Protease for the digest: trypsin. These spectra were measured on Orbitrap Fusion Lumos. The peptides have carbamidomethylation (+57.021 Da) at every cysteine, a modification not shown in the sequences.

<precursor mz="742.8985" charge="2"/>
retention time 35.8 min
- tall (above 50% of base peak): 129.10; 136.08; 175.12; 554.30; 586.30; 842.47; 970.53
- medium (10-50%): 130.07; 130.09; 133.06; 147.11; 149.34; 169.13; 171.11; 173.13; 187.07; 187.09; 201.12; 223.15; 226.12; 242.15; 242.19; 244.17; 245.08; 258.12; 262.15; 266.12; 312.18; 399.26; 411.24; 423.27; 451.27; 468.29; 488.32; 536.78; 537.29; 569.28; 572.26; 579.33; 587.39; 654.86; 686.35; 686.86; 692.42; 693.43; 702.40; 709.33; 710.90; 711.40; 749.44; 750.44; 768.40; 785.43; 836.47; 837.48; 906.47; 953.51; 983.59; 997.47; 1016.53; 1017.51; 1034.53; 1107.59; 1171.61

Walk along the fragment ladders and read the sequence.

Given a precursor m/z of 742.8985 and a charge of 2+, the neutral mass equals 1483.782 Da.

y ladder from the C-terminus, baseline water + proton = 19.018:
y1 175.12: +156.10 = R
y2 262.15: +87.03 = S
y4 488.32: +226.17 = a mass that would fit L/I + L/I
y5 587.39: +99.07 = V
y(n) 906.47: +319.08 = an open gap
y(n) 1034.53: +128.06 = Q
y(n) 1171.61: +137.08 = H
MH+ - last y ion: 313.18 = an open gap

b ladder from the N-terminus, baseline proton = 1.007:
b2 201.12: +200.11 = a gap that fits L/I + S, or T + V (order open)
b4 451.27: +250.15 = a gap that fits H + L/I (order open)
b5 579.33: +128.06 = Q
b(n) 997.47: +418.14 = an open gap

Across the two ladders, b 201.12 to the complement of y 1171.61: 113.07 = L/I

Result: [200.11]LHQ[319.08]V[226.17]SR, incomplete where a mass is shown. L is written for L/I.

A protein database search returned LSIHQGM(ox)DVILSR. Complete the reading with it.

LS accounts for the 200.11 gap (calc. 200.116).
GM(ox)D accounts for the 319.08 gap (calc. 319.084).
IL accounts for the 226.17 gap (calc. 226.168).
Total: 1483.782 Da calculated, 1483.782 Da from the precursor.

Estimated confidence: secure
Peak annotations: 173.13 is a(2); 175.12 is y(1); 201.12 is b(2); 262.15 is y(2); 423.27 is a(4); 451.27 is b(4); 488.32 is y(4); 554.30 is y(10)-CH4SO++; 579.33 is b(5); 586.30 is y(10)++; 587.39 is y(5); 686.35 is y(12)++; 710.90 is prec-CH4SO++; 711.40 is prec-CH4SO++ M+1; 842.47 is y(8)-CH4SO; 906.47 is y(8); 970.53 is y(9)-CH4SO; 997.47 is b(9); 1016.53 is y(9)-H2O; 1017.51 is y(9)-NH3; 1034.53 is y(9); 1107.59 is y(10)-CH4SO; 1171.61 is y(10)